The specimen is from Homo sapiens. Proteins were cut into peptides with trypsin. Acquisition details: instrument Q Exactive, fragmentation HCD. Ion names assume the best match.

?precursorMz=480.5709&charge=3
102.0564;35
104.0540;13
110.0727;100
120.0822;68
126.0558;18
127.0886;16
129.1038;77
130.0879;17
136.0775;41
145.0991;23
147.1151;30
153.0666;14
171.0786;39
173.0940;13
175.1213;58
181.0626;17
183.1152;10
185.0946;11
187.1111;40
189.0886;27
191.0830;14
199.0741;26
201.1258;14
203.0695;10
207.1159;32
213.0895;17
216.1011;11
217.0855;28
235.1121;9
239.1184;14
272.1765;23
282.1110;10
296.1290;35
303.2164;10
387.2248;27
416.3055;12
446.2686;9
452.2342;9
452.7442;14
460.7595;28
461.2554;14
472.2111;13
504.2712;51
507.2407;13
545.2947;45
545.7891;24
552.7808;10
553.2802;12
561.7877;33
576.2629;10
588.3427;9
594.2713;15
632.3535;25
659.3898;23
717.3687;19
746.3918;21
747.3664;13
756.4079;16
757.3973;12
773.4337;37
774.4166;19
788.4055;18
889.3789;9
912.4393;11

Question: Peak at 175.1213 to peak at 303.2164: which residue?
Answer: The distance between the peaks is 128.0951, which fits the residue mass of lysine (K), 128.0950.

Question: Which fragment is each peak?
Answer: 175.1213 y1 | 303.2164 y2 | 416.3055 y3 | 659.3898 y5 | 773.4337 y6 | 387.2248 y6 2+ | 460.7595 y7 2+ | 504.2712 y8 2+ | 561.7877 y9 2+ | 217.0855 b2 | 756.4079 y6-NH3 | 452.2342 y7-NH3 2+ | 552.7808 y9-H2O 2+ | 553.2802 y9-NH3 2+ | 199.0741 b2-H2O | 102.0564 a1 | 189.0886 a2 | 120.0822 imm(F)

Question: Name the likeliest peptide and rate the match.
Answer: ESTDSFNNELKR
P(correct): 0.99

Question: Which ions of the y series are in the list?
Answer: y1, y2, y3, y5, y6, y7, y8 and y9.

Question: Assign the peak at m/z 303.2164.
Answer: Ion y2 is the peak at m/z 303.2164: the last 2 residues (KR), charge 1+.

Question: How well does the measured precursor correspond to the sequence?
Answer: The m/z calculates to 480.5636, so the error is +15.3 ppm.